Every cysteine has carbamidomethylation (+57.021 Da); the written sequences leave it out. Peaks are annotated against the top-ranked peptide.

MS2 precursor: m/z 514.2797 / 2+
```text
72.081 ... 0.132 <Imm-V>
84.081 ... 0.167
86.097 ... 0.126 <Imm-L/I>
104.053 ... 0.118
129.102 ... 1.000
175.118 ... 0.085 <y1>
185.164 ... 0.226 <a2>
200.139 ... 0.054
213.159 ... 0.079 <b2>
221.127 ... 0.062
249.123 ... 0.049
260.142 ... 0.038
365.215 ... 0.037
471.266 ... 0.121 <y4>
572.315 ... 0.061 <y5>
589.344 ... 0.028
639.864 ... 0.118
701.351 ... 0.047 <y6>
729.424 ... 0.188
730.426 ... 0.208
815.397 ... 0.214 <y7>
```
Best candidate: VLNETPQAR, probability 0.99
Theoretical neutral mass: 1026.5458 Da
Explained intensity: 35%
Cleavages seen: 5 of 8
Protein's organism: Pseudomonas putida
Neutral mass: 1026.545 Da

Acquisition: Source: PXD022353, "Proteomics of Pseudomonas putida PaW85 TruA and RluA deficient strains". The sample derives from Pseudomonas putida KT2440. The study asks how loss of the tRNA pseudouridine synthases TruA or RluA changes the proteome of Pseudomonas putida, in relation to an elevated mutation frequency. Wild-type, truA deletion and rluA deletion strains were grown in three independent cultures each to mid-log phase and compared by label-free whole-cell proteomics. Sample details: strain: PaW85 (KT2440 isogenic); material: whole cells; genotype: truA deletion; medium: M9 glucose + casamino acids; time: mid-log phase. For digestion, trypsin was used. Data acquired on LTQ Orbitrap XL.